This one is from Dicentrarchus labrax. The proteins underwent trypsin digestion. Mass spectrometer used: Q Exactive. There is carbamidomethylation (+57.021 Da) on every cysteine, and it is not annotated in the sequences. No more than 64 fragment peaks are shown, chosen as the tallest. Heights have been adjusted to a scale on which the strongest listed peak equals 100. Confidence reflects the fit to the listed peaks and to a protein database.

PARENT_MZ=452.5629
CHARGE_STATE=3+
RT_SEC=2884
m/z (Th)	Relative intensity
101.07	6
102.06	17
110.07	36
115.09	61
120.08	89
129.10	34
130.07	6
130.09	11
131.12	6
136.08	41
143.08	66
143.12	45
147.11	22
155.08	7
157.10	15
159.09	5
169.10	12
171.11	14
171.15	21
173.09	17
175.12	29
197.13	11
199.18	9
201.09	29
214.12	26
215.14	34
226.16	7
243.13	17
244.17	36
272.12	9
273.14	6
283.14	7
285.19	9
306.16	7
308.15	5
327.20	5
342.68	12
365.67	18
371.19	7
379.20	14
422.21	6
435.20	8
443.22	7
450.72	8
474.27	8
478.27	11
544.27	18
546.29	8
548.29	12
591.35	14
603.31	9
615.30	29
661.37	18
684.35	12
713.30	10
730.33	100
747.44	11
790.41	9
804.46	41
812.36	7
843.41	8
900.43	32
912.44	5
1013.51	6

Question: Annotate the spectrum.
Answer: 175.12 y1 | 306.16 y2 | 443.22 y3 | 544.27 y4 | 615.30 y5 | 308.15 y5++ | 730.33 y6 | 365.67 y6++ | 843.41 y7 | 422.21 y7++ | 900.43 y8 | 450.72 y8++ | 1013.51 y9 | 143.08 b2 | 214.12 b3 | 713.30 y6-NH3 | 115.09 a2 | 272.12 int. AAE | 371.19 int. AEIG | 102.06 immonium E | 110.07 immonium H

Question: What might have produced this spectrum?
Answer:
#1 AAAEIGIN(+0.98)ATHMR - secure

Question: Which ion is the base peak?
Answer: The m/z 730.33 peak is y6, meaning the last 6 residues (NATHMR), charge 1+.

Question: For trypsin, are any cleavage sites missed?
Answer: None.